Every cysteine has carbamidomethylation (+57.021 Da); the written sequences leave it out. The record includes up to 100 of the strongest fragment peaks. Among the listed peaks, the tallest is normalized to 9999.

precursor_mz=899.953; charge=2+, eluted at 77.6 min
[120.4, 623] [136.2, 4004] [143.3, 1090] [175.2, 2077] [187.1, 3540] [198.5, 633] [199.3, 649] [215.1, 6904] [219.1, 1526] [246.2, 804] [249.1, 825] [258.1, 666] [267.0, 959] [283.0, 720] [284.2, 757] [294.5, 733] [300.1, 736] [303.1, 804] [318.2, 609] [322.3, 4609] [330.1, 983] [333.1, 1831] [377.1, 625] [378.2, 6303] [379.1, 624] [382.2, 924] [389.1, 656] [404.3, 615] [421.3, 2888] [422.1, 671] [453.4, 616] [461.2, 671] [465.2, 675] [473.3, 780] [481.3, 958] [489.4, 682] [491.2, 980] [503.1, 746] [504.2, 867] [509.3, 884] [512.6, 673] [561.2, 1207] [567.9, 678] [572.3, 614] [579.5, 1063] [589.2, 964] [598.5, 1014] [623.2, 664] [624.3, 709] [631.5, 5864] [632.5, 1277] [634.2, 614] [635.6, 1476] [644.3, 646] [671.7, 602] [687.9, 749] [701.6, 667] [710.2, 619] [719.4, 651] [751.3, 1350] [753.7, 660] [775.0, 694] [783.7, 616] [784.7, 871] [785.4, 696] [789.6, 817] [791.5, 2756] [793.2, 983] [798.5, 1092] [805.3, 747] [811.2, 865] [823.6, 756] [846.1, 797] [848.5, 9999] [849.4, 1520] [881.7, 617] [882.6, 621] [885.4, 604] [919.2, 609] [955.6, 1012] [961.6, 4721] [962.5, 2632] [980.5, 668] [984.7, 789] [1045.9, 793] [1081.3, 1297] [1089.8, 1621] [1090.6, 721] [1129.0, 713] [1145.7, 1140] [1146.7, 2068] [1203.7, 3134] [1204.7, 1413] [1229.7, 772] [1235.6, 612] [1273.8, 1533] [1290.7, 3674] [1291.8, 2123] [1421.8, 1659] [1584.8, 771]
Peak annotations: y1 175.2, y2 322.3, y3 421.3, y5 631.5, y6 791.5, y7 848.5, y8 961.6, y9 1089.8, y10 1146.7, y11 1203.7, y12 1290.7, y13 1421.8, y14 1584.8, y14(2+) 793.2, b2 215.1, b3 378.2, b4 509.3, y3-NH3 404.3, y12-NH3 1273.8, b4-H2O 491.2, a2 187.1, a4 481.3, imm Y 136.2, b3 isotope 379.1, y3 isotope 422.1, y5 isotope 632.5, y7 isotope 849.4, y8 isotope 962.5, y9 isotope 1090.6, y11 isotope 1204.7, y12 isotope 1291.8
Sequences that fit:
  TLYMSGGQLGCPIVFR - confident
Formula: C80H127N21O22S2 | Explained intensity: 60% | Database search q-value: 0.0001 | Precursor neutral mass: 1797.891 Da | Order not shown by the fragments: T1-L2, P12-I13

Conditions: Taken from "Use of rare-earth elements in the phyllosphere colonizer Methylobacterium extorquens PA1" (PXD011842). The sample originates from Methylorubrum extorquens PA1. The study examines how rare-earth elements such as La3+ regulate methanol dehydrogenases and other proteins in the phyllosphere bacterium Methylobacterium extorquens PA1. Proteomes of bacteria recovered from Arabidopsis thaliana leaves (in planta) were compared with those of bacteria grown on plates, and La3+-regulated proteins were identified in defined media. Protein digestion was performed with trypsin. Mass spectrometer Orbitrap Fusion, fragmentation HCD. Low-resolution MS/MS; allow 0.5 m/z on fragment masses.